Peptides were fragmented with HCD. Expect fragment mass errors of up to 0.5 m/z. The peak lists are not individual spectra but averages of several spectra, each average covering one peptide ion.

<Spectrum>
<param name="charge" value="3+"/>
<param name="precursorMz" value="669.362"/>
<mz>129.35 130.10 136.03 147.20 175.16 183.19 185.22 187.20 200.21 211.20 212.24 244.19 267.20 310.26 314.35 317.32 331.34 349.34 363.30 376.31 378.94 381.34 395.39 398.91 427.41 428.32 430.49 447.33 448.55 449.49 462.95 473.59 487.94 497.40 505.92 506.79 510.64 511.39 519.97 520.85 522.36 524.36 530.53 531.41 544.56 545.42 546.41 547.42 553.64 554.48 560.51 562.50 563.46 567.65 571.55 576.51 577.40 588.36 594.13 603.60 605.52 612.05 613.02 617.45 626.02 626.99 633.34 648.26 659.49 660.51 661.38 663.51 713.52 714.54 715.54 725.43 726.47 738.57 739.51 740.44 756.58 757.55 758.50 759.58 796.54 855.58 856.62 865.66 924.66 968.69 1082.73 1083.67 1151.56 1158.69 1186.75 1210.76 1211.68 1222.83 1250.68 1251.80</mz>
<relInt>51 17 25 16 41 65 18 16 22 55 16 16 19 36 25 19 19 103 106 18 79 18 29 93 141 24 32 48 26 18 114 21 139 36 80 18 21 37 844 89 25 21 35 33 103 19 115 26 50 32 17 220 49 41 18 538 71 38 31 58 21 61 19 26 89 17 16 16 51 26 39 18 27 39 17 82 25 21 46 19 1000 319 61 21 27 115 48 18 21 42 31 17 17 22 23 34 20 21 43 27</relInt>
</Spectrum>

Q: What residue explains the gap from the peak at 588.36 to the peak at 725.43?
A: That is a gap of 137.07, so it matches histidine (H) (residue mass 137.06).

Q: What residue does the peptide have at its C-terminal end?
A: It is arginine (R).

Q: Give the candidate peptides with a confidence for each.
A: {"RVM(+15.99)QGHAGANLVPLVASNR": "99%"}

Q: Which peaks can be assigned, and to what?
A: y7 = 756.58, b10^2 = 519.97, b11^2 = 576.51, y7 iso1 = 757.55, b8^2 = 427.41, b14^3 = 487.94, y8 = 855.58, y5 = 546.41, b9^2 = 462.95, b6^2 = 363.30, b16^3 = 544.56, b7^2 = 398.91, b12^2 = 626.02, b6 = 725.43, y6 = 659.49, y4 = 447.33, y8 iso1 = 856.62, y7-17 = 739.51, b12 = 1250.68, y9 = 968.69, y1 = 175.16, b5 = 588.36, y12 = 1210.76, y10 = 1082.73, b12 iso1 = 1251.80, b7 = 796.54, y6 iso1 = 660.51, y5 iso1 = 547.42, b6 iso1 = 726.47, b9 = 924.66, y12 iso1 = 1211.68, y7-17 iso1 = 740.44, y10 iso1 = 1083.67

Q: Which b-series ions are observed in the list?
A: b5, b6, b7, b8, b9, b10, b11, b12, b14 and b16.

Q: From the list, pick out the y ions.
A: y1, y4, y5, y6, y7, y8, y9, y10 and y12.